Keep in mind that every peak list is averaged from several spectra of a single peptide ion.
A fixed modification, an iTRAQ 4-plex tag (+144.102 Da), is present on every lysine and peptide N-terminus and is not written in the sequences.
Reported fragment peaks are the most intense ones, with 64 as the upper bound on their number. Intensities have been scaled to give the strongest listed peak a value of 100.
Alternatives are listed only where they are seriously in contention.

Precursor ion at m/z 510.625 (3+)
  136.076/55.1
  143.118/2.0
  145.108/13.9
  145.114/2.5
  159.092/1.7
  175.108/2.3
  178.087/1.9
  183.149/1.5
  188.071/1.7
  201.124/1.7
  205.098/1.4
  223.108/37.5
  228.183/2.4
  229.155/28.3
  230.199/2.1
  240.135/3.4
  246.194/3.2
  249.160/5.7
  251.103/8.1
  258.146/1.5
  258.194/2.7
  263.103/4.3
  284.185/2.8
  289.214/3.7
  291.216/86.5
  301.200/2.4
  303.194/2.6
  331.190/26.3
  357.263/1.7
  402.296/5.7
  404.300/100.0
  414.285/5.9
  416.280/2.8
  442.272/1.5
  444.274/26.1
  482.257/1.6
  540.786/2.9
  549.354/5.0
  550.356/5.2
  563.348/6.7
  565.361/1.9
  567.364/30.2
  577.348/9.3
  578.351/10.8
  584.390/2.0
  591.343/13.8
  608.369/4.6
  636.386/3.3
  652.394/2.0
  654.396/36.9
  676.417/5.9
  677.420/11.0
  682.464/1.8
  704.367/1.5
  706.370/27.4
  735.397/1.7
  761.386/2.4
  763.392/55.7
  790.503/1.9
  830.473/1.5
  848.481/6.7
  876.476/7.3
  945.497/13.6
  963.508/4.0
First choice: WLFDGLSYLK
Reliability: secure, 99%
Monoisotopic mass: 1528.8533 Da; Matched intensity: 80%; Cleavages seen: 9 of 9; Order not shown by the fragments: none
Annotated peaks:
404.30	y2+
291.22	y1+
763.39	b5+
136.08	Y immonium
223.11	internal SY-CO
654.40	y4+
567.36	y3+
706.37	b4+
331.19	b1+
444.27	b2+
145.11	intact tag
591.34	b3+
945.50	b7-H2O+
251.10	internal SY
876.48	b6+
848.48	a6+
563.35	a3+
549.35	y3-H2O+
263.10	internal FD
963.51	b7+
240.14	internal GLS-H2O
636.39	y4-H2O+
416.28	a2+
284.19	y3++
303.19	a1+
735.40	a5+
201.12	internal LS
159.09	W immonium
258.15	internal GLS

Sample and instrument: Organism: Plasmodium falciparum. Fragmentation = HCD.